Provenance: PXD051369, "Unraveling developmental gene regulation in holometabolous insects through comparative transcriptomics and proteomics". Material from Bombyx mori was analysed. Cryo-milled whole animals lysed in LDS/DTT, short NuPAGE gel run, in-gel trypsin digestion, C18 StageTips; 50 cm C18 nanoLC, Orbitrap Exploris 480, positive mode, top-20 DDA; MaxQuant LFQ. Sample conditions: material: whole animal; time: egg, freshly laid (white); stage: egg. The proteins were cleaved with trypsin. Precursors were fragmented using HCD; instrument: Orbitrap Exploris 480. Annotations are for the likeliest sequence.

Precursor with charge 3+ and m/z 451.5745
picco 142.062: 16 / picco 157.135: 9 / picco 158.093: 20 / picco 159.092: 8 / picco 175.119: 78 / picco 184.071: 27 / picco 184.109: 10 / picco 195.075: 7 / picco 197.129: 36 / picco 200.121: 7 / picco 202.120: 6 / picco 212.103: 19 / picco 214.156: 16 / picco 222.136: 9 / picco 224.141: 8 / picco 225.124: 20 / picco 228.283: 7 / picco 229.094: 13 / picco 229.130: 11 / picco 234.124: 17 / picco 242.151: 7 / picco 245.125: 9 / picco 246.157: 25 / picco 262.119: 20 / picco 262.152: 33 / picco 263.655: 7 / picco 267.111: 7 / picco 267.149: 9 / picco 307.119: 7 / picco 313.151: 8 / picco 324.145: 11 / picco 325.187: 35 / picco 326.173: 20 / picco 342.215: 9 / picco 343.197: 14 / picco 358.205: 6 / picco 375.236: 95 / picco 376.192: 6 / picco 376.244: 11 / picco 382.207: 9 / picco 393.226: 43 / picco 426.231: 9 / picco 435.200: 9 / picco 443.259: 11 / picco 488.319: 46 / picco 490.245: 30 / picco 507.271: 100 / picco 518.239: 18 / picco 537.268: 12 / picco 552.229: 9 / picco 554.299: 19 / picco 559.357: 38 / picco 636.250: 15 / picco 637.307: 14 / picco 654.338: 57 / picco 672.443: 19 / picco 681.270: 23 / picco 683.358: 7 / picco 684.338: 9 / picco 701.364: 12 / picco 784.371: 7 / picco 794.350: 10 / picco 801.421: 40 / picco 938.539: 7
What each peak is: [(175.119, "y1"), (262.152, "y2"), (375.236, "y3"), (488.319, "y4"), (559.357, "y5"), (672.443, "y6"), (938.539, "y8"), (229.094, "b2"), (552.229, "b4"), (681.270, "b5"), (794.350, "b6"), (158.093, "y1-NH3"), (245.125, "y2-NH3"), (358.205, "y3-NH3"), (554.299, "y9-NH3(2+)"), (159.092, "immonium W")]
Best hit: (+57.02)-GNWHELAILSR (moderate)
Neutral mass: 1351.702 Da